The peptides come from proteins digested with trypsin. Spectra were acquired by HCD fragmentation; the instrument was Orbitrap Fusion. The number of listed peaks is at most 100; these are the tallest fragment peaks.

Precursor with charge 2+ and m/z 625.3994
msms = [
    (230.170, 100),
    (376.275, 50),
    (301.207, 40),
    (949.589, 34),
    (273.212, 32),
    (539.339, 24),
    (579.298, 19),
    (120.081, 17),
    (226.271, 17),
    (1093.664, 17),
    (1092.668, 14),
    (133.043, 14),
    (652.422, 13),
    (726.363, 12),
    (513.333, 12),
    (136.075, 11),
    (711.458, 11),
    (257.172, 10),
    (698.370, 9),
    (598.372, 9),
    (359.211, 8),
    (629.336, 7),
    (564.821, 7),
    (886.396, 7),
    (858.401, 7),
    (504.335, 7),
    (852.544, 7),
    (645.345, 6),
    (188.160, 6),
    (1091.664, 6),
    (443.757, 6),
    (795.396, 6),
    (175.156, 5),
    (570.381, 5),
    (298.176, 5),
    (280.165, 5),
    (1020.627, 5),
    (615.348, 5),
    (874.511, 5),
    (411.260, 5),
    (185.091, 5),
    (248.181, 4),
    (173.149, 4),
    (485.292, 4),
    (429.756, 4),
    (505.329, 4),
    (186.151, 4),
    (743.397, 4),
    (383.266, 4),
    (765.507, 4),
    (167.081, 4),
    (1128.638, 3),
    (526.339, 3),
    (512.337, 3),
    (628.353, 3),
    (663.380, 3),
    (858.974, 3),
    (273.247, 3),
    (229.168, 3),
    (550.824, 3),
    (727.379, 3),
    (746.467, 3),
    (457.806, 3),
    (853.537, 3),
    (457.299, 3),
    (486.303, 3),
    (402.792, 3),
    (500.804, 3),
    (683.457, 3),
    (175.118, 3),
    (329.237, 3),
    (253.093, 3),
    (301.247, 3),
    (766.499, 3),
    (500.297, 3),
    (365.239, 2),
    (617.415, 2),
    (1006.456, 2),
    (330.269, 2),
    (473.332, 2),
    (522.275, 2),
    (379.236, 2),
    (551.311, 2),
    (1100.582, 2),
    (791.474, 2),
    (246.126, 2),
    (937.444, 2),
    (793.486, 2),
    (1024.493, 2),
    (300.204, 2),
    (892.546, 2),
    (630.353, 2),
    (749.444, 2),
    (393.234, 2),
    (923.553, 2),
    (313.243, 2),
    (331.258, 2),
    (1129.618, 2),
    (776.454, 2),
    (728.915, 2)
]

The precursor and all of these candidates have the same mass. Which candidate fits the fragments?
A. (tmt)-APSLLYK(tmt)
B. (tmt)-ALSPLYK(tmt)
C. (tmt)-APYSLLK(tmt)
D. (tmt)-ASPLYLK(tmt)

Option A: (tmt)-APSLLYK(tmt).

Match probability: 0.99
Marked peaks: immonium Y at 136.075, tag ion at 230.170, a(1) at 273.212, internal PSL-H2O at 280.165, internal PSL at 298.176, b(1) at 301.207, y(1) at 376.275, internal PSLL at 411.260, a(3) at 457.299, b(3) at 485.292, y(2) at 539.339, a(4) at 570.381, b(4) at 598.372, y(3) at 652.422, b(5) at 711.458, y(4) at 765.507, y(5) at 852.544, y(6) at 949.589